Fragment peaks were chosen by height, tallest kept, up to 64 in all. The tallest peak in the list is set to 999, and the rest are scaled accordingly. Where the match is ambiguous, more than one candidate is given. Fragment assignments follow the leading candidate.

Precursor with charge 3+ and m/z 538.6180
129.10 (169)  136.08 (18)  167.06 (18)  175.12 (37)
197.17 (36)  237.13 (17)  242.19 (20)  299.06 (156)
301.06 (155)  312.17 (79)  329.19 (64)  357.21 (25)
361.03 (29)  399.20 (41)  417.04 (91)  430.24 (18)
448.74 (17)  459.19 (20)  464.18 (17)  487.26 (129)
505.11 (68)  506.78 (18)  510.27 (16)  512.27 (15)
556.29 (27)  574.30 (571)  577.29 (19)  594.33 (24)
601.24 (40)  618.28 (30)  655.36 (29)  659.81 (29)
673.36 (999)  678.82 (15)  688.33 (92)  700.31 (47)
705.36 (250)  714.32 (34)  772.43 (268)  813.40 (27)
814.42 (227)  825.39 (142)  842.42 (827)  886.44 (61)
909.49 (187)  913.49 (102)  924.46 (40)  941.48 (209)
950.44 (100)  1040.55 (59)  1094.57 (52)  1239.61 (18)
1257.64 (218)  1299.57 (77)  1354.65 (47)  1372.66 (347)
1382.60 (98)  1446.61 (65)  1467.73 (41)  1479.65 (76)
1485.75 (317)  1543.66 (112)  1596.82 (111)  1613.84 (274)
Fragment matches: y1+ (175.12), y3+ (329.19), y4+ (430.24), y5+ (487.26), y6+ (574.30), y7+ (673.36), y8+ (772.43), y9+ (909.49), y11+ (1094.57), y12+ (1257.64), y13+ (1372.66), y14+ (1485.75), b2+ (242.19), b3+ (357.21), b6+ (705.36), b7+ (842.42), b8+ (941.48), b9+ (1040.55), y3-NH3+ (312.17), y6-H2O+ (556.29), y10-H2O++ (510.27), y13-H2O+ (1354.65), y14-H2O+ (1467.73), b6-NH3+ (688.33), b7-NH3+ (825.39), b8-NH3+ (924.46), b9-NH3++ (512.27), a7+ (814.42), a8+ (913.49), precursor+ (1613.84), internal HV (237.13), internal DYGQ (464.18), imm Y (136.08)
Sequence: KLDYGQHVVSGTPGR, 0.99
Mods: none | Precursor mass error: +0.0 ppm | Matched intensity: 76% | Bond coverage: 12 of 14 | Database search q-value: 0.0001 | Observed mass: 1612.832 Da

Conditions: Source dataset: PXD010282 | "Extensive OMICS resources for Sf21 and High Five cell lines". Species listed for the study: Spodoptera frugiperda and Trichoplusia ni. Sample conditions: strain: High Five; material: cells; extract: tryptic peptides, high pH reversed-phase prefractionated; method: MaxQuant Andromeda peak list, HCD FTMS. The digestion used trypsin. These are deconvoluted peaks, so an ion of higher charge, the precursor included, can appear at its 1+ m/z.